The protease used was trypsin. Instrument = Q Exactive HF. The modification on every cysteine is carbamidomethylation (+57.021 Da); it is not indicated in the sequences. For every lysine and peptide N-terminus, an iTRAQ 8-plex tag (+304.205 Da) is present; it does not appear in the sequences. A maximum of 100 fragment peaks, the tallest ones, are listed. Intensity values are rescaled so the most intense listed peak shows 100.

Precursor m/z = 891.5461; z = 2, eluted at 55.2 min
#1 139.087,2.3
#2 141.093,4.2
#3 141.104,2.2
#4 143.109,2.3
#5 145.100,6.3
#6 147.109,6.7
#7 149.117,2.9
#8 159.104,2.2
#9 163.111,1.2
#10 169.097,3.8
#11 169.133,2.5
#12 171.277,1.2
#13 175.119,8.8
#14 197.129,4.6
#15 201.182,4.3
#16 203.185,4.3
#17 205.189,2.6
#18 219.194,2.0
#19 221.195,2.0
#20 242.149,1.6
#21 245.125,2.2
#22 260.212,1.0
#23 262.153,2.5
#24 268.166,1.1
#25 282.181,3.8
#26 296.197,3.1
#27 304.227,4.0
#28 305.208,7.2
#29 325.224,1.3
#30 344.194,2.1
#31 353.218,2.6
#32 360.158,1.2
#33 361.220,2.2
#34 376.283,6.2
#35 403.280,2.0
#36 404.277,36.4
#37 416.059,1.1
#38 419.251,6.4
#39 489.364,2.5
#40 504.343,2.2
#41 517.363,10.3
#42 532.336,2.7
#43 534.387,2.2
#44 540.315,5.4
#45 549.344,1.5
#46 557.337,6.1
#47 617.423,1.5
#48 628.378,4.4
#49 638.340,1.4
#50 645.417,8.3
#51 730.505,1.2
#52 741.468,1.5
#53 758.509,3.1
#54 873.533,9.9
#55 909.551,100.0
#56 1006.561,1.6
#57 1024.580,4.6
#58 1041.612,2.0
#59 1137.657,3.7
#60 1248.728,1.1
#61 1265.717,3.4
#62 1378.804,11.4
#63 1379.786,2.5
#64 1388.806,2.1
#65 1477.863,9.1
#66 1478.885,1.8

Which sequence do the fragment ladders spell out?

Neutral mass 1781.078 Da (precursor m/z 891.5461, 2+).

The y series is read from the C-terminus and starts from water plus a proton (19.018):
y1 175.119: +156.101 = R
y2 262.153: +87.034 = S
y3 361.220: +99.067 = V
y5 557.337: +196.117 = a mass that would fit P + V
y6 628.378: +71.041 = A
y7 741.468: +113.090 = L/I
y9 909.551: +168.083 = a mass that would fit A + P
y10 1024.580: +115.029 = D
y11 1137.657: +113.077 = L/I
y12 1265.717: +128.060 = Q
y13 1378.804: +113.087 = L/I
MH+ exceeds the last y ion by 403.28, corresponding to V with the terminal +304.21

We read the b series from the N-terminus, starting from a proton (1.007):
b1 404.277: +403.270 = V with the terminal +304.21
b2 517.363: +113.086 = L/I
b3 645.417: +128.054 = Q
b4 758.509: +113.092 = L/I
b5 873.533: +115.024 = D
b7 1041.612: +168.079 = a mass that would fit A + P

These singly charged ions give only part of the sequence: VLQLD[gap 168.079]LA[gap 196.117]VSR. Any L could be I.

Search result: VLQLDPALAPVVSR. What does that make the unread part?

PA weighs 168.090, for the gap of 168.079.
PV weighs 196.121, for the gap of 196.117.
The peptide's calculated mass is 1781.072 Da.

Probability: 99%
Peak assignments: 175.119 is y1 +R | 262.153 is y2 +S | 361.220 is y3 +V | 557.337 is y5 +PV | 628.378 is y6 +A | 741.468 is y7 +L | 909.551 is y9 +PA | 1024.580 is y10 +D | 1137.657 is y11 +L | 1265.717 is y12 +Q | 1378.804 is y13 +L | 404.277 is b1 +V | 517.363 is b2 +L | 645.417 is b3 +Q | 758.509 is b4 +L | 873.533 is b5 +D | 1041.612 is b7 +PA | 245.125 is y2-NH3 | 344.194 is y3-NH3 | 540.315 is y5-NH3 | 1006.561 is y10-H2O | 376.283 is a1 | 489.364 is a2 | 617.423 is a3 | 169.097 is internal PA | 169.133 is internal PV-CO | 197.129 is internal PV | 242.149 is internal LQ | 268.166 is internal APV | 282.181 is internal PAL | 296.197 is internal PVV | 353.218 is internal PALA